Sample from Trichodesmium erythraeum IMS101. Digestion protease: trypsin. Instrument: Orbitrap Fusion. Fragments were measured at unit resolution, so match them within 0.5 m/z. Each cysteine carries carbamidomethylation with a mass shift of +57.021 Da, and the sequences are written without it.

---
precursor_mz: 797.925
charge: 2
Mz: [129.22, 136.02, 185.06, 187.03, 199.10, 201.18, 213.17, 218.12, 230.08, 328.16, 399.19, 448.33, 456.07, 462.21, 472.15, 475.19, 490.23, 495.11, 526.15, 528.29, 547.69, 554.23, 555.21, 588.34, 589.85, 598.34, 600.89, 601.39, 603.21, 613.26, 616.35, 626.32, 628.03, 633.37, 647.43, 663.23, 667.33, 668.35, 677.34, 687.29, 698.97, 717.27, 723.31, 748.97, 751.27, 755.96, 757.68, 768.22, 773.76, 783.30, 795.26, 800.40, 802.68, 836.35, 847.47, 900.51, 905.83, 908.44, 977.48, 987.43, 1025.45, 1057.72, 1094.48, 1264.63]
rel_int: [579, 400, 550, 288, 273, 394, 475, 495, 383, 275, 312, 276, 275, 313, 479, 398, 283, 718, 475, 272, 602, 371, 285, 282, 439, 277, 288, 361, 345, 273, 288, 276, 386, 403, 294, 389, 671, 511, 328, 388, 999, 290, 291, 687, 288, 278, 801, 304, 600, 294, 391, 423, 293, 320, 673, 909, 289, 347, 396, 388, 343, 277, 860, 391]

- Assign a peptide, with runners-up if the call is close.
  SEAEHLQLADVAIAK
Probability: 0.99

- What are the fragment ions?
  218.12: y2 | 616.35: y6 | 687.29: y7 | 800.40: y8 | 589.85: y11++ | 554.23: b5 | 667.33: b6 | 795.26: b7 | 908.44: b8 | 490.23: b9++ | 1094.48: b10 | 1264.63: b12 | 598.34: y6-H2O | 199.10: b2-H2O | 399.19: b4-H2O

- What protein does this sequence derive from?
  HAD-superfamily hydrolase, subfamily IA, variant 3 (Tery_4662, Q10VU4), residues 223 to 237.

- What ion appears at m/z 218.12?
  The peak at m/z 218.12 is y2: the last 2 residues (AK), charge 1+.

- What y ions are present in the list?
  y2, y6, y7, y8 and y11.